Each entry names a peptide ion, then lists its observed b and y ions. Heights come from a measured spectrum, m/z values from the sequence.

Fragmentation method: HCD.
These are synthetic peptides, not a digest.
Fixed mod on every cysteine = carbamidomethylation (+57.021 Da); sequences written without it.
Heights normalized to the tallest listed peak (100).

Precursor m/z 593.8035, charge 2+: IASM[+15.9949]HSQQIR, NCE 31
175.119: 50 (y1)
185.128: 14 (b2)
384.709: 23 (y6++)
458.227: 24 (y7++)
501.743: 100 (y8++)
537.261: 82 (y9++)
631.352: 76 (y5)
768.411: 56 (y6)
1002.479: 28 (y8)

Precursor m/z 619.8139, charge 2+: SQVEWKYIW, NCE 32
205.097: 36 (y1)
216.098: 100 (b2)
318.181: 11 (y2)
444.209: 14 (b4)
609.340: 15 (y4)
630.288: 12 (b5)
758.383: 5 (b6)
795.419: 14 (y5)
921.446: 29 (b7)
924.461: 10 (y6)
1023.530: 10 (y7)
1034.531: 9 (b8)

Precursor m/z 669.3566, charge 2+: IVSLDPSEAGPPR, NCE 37
175.119: 2 (y1)
213.160: 25 (b2)
272.172: 1 (y2)
300.192: 10 (b3)
357.182: 1 (y7++)
369.224: 4 (y3)
405.709: 6 (y8++)
413.276: 1 (b4)
426.246: 7 (y4)
463.222: 1 (y9++)
497.283: 15 (y5)
528.303: 1 (b5)
626.326: 4 (y6)
713.358: 6 (y7)
810.410: 100 (y8)
925.437: 11 (y9)
1038.521: 3 (y10)
1125.553: 19 (y11)
1224.622: 1 (y12)

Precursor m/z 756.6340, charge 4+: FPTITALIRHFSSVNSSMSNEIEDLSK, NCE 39
147.113: 90 (y1)
234.145: 100 (y2)
245.128: 64 (b2)
346.176: 40 (b3)
347.229: 33 (y3)
459.260: 13 (b4)
462.256: 65 (y4)
462.263: 65 (b12+++)
491.273: 11 (b13+++)
575.840: 16 (b10++)
591.298: 80 (y5)
631.345: 9 (b6)
692.890: 15 (b12++)
704.383: 67 (y6)
736.406: 34 (b13++)
833.425: 23 (y7)
842.962: 14 (b15++)
886.478: 14 (b16++)
947.468: 17 (y8)
1034.500: 36 (y9)

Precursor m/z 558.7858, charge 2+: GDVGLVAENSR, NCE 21
175.119: 3 (y1)
262.151: 3 (y2)
272.124: 12 (b3)
329.146: 13 (b4)
376.194: 8 (y3)
394.717: 2 (y7++)
423.227: 4 (y8++)
442.230: 51 (b5)
472.762: 18 (y9++)
505.237: 23 (y4)
541.298: 39 (b6)
576.274: 97 (y5)
612.335: 12 (b7)
675.342: 100 (y6)
741.378: 4 (b8)
788.426: 13 (y7)
845.448: 44 (y8)
855.421: 2 (b9)
944.516: 3 (y9)

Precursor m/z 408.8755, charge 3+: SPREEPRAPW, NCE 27
185.092: 1 (b2)
205.097: 4 (y1)
235.622: 2 (b4++)
300.143: 7 (b5++)
302.150: 9 (y2)
313.674: 8 (y5++)
341.193: 2 (b3)
373.187: 2 (y3)
426.720: 40 (b7++)
462.238: 100 (b8++)
470.236: 6 (b4)
510.765: 14 (b9++)
520.767: 6 (y8++)
569.294: 26 (y9++)
599.278: 25 (b5)
626.341: 28 (y5)
755.383: 1 (y6)

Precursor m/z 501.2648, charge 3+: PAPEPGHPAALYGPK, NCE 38
147.113: 9 (y1)
169.097: 47 (b2)
244.166: 19 (y2)
266.150: 2 (b3)
301.187: 28 (y3)
343.666: 3 (b7++)
395.193: 4 (b4)
408.734: 16 (y8++)
427.711: 1 (b9++)
463.230: 2 (b10++)
464.250: 23 (y4)
477.264: 17 (y9++)
505.775: 5 (y10++)
549.267: 4 (b6)
554.301: 42 (y11++)
577.334: 8 (y5)
618.822: 1 (y12++)
648.372: 16 (y6)
667.349: 3 (y13++)
686.326: 2 (b7)
702.867: 2 (y14++)
719.409: 15 (y7)
816.461: 100 (y8)
953.520: 3 (y9)
1010.542: 4 (y10)
1107.595: 11 (y11)
1236.637: 1 (y12)

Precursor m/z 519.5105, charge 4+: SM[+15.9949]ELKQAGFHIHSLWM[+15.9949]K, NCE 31
147.113: 75 (y1)
235.075: 59 (b2)
294.148: 29 (y2)
364.117: 66 (b3)
402.700: 9 (b7++)
409.205: 35 (y6++)
448.229: 12 (y11+++)
465.747: 21 (y7++)
477.201: 27 (b4)
480.228: 58 (y3)
533.614: 23 (y13+++)
534.276: 45 (y8++)
571.308: 22 (y14+++)
573.274: 27 (b10++)
593.312: 49 (y4)
605.296: 23 (b5)
607.811: 18 (y9++)
614.322: 100 (y15+++)
636.321: 97 (y10++)
663.334: 34 (y16+++)
671.840: 83 (y11++)
733.355: 57 (b6)
735.869: 28 (y12++)
799.917: 10 (y13++)
817.403: 41 (y6)
930.487: 13 (y7)

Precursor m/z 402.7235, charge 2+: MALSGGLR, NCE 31
175.119: 19 (y1)
203.085: 47 (b2)
288.203: 5 (y2)
301.685: 2 (y6++)
316.169: 8 (b3)
345.224: 2 (y3)
402.246: 40 (y4)
489.278: 97 (y5)
602.362: 100 (y6)
673.399: 67 (y7)

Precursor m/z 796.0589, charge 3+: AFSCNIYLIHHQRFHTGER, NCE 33
175.119: 43 (y1)
219.113: 22 (b2)
584.292: 18 (y9++)
652.821: 40 (y10++)
709.363: 28 (y11++)
765.905: 21 (y12++)
847.437: 100 (y13++)
903.979: 27 (y14++)
961.001: 36 (y15++)
1042.008: 17 (b17++)
1084.532: 59 (y17++)

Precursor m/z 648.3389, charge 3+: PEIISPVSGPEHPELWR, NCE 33
175.119: 8 (y1)
227.103: 100 (b2)
340.187: 48 (b3)
350.692: 2 (y5++)
361.198: 4 (y2)
419.222: 5 (y6++)
453.271: 5 (b4)
474.282: 8 (y3)
532.270: 7 (y8++)
540.303: 5 (b5)
560.780: 14 (y9++)
603.325: 3 (y4)
604.296: 33 (y10++)
622.320: 1 (b12++)
637.356: 1 (b6)
653.831: 8 (y11++)
700.378: 51 (y5)
702.357: 57 (y12++)
745.873: 40 (y13++)
802.415: 7 (y14++)
837.437: 16 (y6)
858.957: 5 (y15++)
923.478: 2 (y16++)
966.479: 3 (y7)
1063.532: 14 (y8)
1106.573: 1 (b11)
1120.553: 18 (y9)
1207.585: 31 (y10)
1306.654: 5 (y11)
1403.707: 8 (y12)
1490.739: 3 (y13)

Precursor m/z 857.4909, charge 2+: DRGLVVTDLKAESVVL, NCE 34
132.102: 8 (y1)
231.170: 8 (y2)
485.272: 6 (b9++)
541.309: 20 (b5)
584.838: 21 (b11++)
640.378: 23 (b6)
649.359: 14 (b12++)
692.875: 11 (b13++)
741.425: 16 (b7)
742.409: 12 (b14++)
856.452: 100 (b8)
969.536: 57 (b9)
1097.631: 19 (b10)
1168.668: 6 (b11)
1297.711: 6 (b12)

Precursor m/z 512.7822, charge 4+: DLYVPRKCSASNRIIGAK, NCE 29
147.113: 6 (y1)
218.150: 1 (y2)
229.118: 10 (b2)
275.171: 2 (y3)
392.182: 5 (b3)
519.960: 43 (y14+++)
552.982: 29 (y15+++)
588.303: 2 (b5)
607.337: 100 (y16+++)
610.993: 1 (b16+++)
634.672: 1 (b17+++)
645.031: 1 (y17+++)
779.436: 12 (y14++)